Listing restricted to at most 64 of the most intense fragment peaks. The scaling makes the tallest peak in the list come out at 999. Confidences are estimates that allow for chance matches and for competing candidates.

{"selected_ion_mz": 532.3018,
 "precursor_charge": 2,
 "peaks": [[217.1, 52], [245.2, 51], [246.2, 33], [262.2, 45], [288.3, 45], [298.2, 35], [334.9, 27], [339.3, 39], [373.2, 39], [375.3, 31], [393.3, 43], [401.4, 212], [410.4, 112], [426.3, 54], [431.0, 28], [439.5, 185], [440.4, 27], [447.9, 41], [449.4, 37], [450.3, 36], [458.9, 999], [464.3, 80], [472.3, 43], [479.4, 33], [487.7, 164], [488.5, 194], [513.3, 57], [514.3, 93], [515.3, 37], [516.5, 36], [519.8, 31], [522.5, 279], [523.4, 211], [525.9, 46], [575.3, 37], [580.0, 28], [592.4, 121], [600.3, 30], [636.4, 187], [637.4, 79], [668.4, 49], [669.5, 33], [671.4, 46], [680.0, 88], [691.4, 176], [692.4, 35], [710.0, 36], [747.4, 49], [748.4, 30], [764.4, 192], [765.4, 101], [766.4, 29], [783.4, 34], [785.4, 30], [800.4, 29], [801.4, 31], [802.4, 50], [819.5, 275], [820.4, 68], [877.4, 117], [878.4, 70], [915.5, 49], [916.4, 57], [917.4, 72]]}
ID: FPQVQAFVK, very strong
Modifications: none | Formula: C52H78N12O12 | Monoisotopic mass: 1062.5862 Da | Mass error: +2.7 ppm | Matched intensity: 43% | Backbone bonds with an ion: 8 of 8 | Source protein: Selenoprotein F (A0A8W8HTR2) | Residues: 2-10 | Neutral mass: 1062.589 Da | Order not fixed by the main ion series: none
Matched peaks: {"217.1": "a(2)", "245.2": "b(2)", "246.2": "y(2)", "373.2": "b(3)", "375.3": "y(3)-H2O", "393.3": "y(3)", "410.4": "y(7)^2", "458.9": "y(8)^2", "464.3": "y(4)", "472.3": "b(4)", "575.3": "y(5)-NH3", "592.4": "y(5)", "600.3": "b(5)", "671.4": "b(6)", "691.4": "y(6)", "692.4": "y(6) isotope", "800.4": "b(7)-H2O", "802.4": "y(7)-NH3", "819.5": "y(7)", "820.4": "y(7) isotope", "916.4": "y(8)", "917.4": "b(8)"}

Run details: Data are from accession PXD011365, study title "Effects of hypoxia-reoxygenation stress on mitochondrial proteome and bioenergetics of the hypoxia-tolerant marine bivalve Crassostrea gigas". The biological material was derived from Magallana gigas. Sample details: material: gill mitochondria; extract: phosphoprotein-enriched mitochondrial proteins. The proteins underwent trypsin digestion. The fragment scans are low resolution (about ±0.5 m/z).